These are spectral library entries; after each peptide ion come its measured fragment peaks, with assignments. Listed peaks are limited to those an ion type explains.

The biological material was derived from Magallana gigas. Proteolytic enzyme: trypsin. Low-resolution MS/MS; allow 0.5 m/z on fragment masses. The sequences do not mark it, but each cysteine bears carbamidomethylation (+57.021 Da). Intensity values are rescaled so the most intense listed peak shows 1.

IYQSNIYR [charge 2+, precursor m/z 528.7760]
m/z = 943.47; h = 0.056; assignment = y(7) | m/z = 781.45; h = 0.320; assignment = y(6) isotope | m/z = 780.44; h = 1.000; assignment = y(6) | m/z = 763.46; h = 0.085; assignment = y(6)-NH3 | m/z = 762.47; h = 0.060; assignment = y(6)-H2O | m/z = 719.45; h = 0.091; assignment = b(6) | m/z = 702.45; h = 0.054; assignment = b(6)-NH3 | m/z = 652.40; h = 0.385; assignment = y(5) |
m/z = 635.37; h = 0.125; assignment = y(5)-NH3 | m/z = 634.45; h = 0.092; assignment = y(5)-H2O | m/z = 565.33; h = 0.078; assignment = y(4) | m/z = 520.02; h = 0.820; assignment = p-H2O++ | m/z = 492.40; h = 0.051; assignment = b(4) | m/z = 472.41; h = 0.147; assignment = y(7)++ | m/z = 451.29; h = 0.084; assignment = y(3) | m/z = 405.30; h = 0.196; assignment = b(3) |
m/z = 390.91; h = 0.193; assignment = y(6)++ | m/z = 338.29; h = 0.202; assignment = y(2) | m/z = 277.23; h = 0.227; assignment = b(2) | m/z = 249.19; h = 0.363; assignment = a(2)
Reliability: very strong

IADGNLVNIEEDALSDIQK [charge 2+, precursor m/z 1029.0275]
m/z = 1474.76; h = 0.245; assignment = y(13) isotope | m/z = 1473.73; h = 0.343; assignment = y(13) | m/z = 1467.73; h = 0.119; assignment = b(14) | m/z = 1375.70; h = 0.586; assignment = y(12) isotope | m/z = 1374.67; h = 1.000; assignment = y(12) | m/z = 1357.73; h = 0.092; assignment = y(12)-NH3 | m/z = 1283.46; h = 0.146; assignment = b(12) | m/z = 1261.58; h = 0.144; assignment = y(11) isotope |
m/z = 1260.61; h = 0.225; assignment = y(11) | m/z = 1148.57; h = 0.373; assignment = y(10) isotope | m/z = 1147.55; h = 0.686; assignment = y(10) | m/z = 1018.46; h = 0.184; assignment = y(9) | m/z = 1011.53; h = 0.246; assignment = a(10) | m/z = 937.23; h = 0.123; assignment = y(17)++ | m/z = 911.55; h = 0.095; assignment = b(9) isotope | m/z = 910.54; h = 0.253; assignment = b(9) |
m/z = 894.53; h = 0.107; assignment = b(9)-NH3 isotope | m/z = 893.55; h = 0.156; assignment = b(9)-NH3 | m/z = 890.49; h = 0.106; assignment = y(8) isotope | m/z = 889.43; h = 0.207; assignment = y(8) | m/z = 879.70; h = 0.104; assignment = y(16)++ | m/z = 780.47; h = 0.085; assignment = b(8)-NH3 | m/z = 774.53; h = 0.138; assignment = y(7) | m/z = 703.47; h = 0.158; assignment = y(6) |
m/z = 683.41; h = 0.120; assignment = b(7) | m/z = 666.41; h = 0.144; assignment = b(7)-NH3 | m/z = 590.34; h = 0.291; assignment = y(5) | m/z = 584.35; h = 0.098; assignment = b(6) | m/z = 567.39; h = 0.102; assignment = b(6)-NH3 | m/z = 503.29; h = 0.095; assignment = y(4) | m/z = 454.27; h = 0.085; assignment = b(5)-NH3
Reliability: very strong

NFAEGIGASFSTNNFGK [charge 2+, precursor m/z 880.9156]
m/z = 1428.60; h = 0.098; assignment = y(14) | m/z = 1300.69; h = 0.171; assignment = y(13) isotope | m/z = 1299.62; h = 0.245; assignment = y(13) | m/z = 1242.63; h = 0.087; assignment = y(12) | m/z = 1130.52; h = 0.649; assignment = y(11) isotope | m/z = 1129.50; h = 1.000; assignment = y(11) | m/z = 1073.52; h = 0.132; assignment = y(10) isotope | m/z = 1072.48; h = 0.189; assignment = y(10) |
m/z = 1002.47; h = 0.238; assignment = y(9) isotope | m/z = 1001.45; h = 0.521; assignment = y(9) | m/z = 915.46; h = 0.112; assignment = y(8) isotope | m/z = 914.45; h = 0.257; assignment = y(8) | m/z = 872.14; h = 0.423; assignment = p-H2O++ | m/z = 768.42; h = 0.113; assignment = y(7) isotope | m/z = 767.37; h = 0.364; assignment = y(7) | m/z = 750.57; h = 0.282; assignment = y(15)++ |
m/z = 680.39; h = 0.159; assignment = y(6) | m/z = 672.38; h = 0.103; assignment = b(7)-NH3 | m/z = 632.31; h = 0.313; assignment = b(6) | m/z = 615.29; h = 0.155; assignment = b(6)-NH3 | m/z = 604.36; h = 0.087; assignment = a(6) | m/z = 579.41; h = 0.129; assignment = y(5) | m/z = 333.29; h = 0.097; assignment = b(3)
Reliability: very strong

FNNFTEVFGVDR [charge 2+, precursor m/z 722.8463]
m/z = 1184.57; h = 0.150; assignment = y(10) isotope | m/z = 1183.60; h = 0.234; assignment = y(10) | m/z = 1155.68; h = 0.139; assignment = b(10) | m/z = 1069.54; h = 0.231; assignment = y(9) | m/z = 999.47; h = 0.127; assignment = b(8) | m/z = 983.55; h = 0.166; assignment = b(8)-NH3 isotope | m/z = 982.46; h = 0.302; assignment = b(8)-NH3 | m/z = 923.50; h = 0.304; assignment = y(8) isotope |
m/z = 922.48; h = 0.691; assignment = y(8) | m/z = 852.50; h = 0.150; assignment = b(7) | m/z = 835.41; h = 0.213; assignment = b(7)-NH3 | m/z = 821.48; h = 0.299; assignment = y(7) | m/z = 713.99; h = 1.000; assignment = p-H2O++ | m/z = 693.46; h = 0.174; assignment = y(6) isotope | m/z = 692.34; h = 0.713; assignment = y(6) | m/z = 594.27; h = 0.182; assignment = y(5) isotope |
m/z = 593.21; h = 0.775; assignment = y(5) | m/z = 523.29; h = 0.216; assignment = b(4) | m/z = 495.18; h = 0.147; assignment = a(4) | m/z = 446.29; h = 0.537; assignment = y(4) | m/z = 376.31; h = 0.114; assignment = b(3) | m/z = 290.25; h = 0.172; assignment = y(2) | m/z = 262.24; h = 0.149; assignment = b(2)
Reliability: very strong

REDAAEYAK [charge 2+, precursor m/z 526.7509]
m/z = 907.32; h = 0.134; assignment = b(8) isotope | m/z = 906.33; h = 0.276; assignment = b(8) | m/z = 836.33; h = 0.076; assignment = b(7) isotope | m/z = 835.32; h = 0.181; assignment = b(7) | m/z = 673.28; h = 0.111; assignment = b(6) isotope | m/z = 672.25; h = 0.391; assignment = b(6) | m/z = 652.34; h = 0.127; assignment = y(6) | m/z = 517.44; h = 1.000; assignment = p-H2O++ |
m/z = 510.21; h = 0.142; assignment = y(4) | m/z = 401.20; h = 0.123; assignment = b(3) | m/z = 381.26; h = 0.170; assignment = y(3)
Reliability: strong

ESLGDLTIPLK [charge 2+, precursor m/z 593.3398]
m/z = 969.55; h = 0.063; assignment = y(9) | m/z = 857.50; h = 0.060; assignment = y(8) isotope | m/z = 856.52; h = 0.191; assignment = y(8) | m/z = 830.49; h = 0.050; assignment = b(8) isotope | m/z = 829.42; h = 0.100; assignment = b(8) | m/z = 812.48; h = 0.055; assignment = b(8)-H2O isotope | m/z = 811.35; h = 0.255; assignment = b(8)-H2O | m/z = 799.46; h = 0.081; assignment = y(7) |
m/z = 716.34; h = 0.064; assignment = b(7) | m/z = 699.46; h = 0.055; assignment = b(7)-H2O isotope | m/z = 698.41; h = 0.148; assignment = b(7)-H2O | m/z = 685.53; h = 0.077; assignment = y(6) isotope | m/z = 684.48; h = 0.226; assignment = y(6) | m/z = 597.36; h = 0.038; assignment = b(6)-H2O | m/z = 572.33; h = 0.094; assignment = y(5) isotope | m/z = 571.34; h = 0.253; assignment = y(5) |
m/z = 484.19; h = 0.290; assignment = b(5)-H2O | m/z = 471.32; h = 0.048; assignment = y(4) isotope | m/z = 470.32; h = 0.294; assignment = y(4) | m/z = 358.32; h = 0.126; assignment = y(3) isotope | m/z = 357.33; h = 1.000; assignment = y(3) | m/z = 312.20; h = 0.051; assignment = b(3)-H2O | m/z = 286.18; h = 0.033; assignment = y(5)++
Reliability: very strong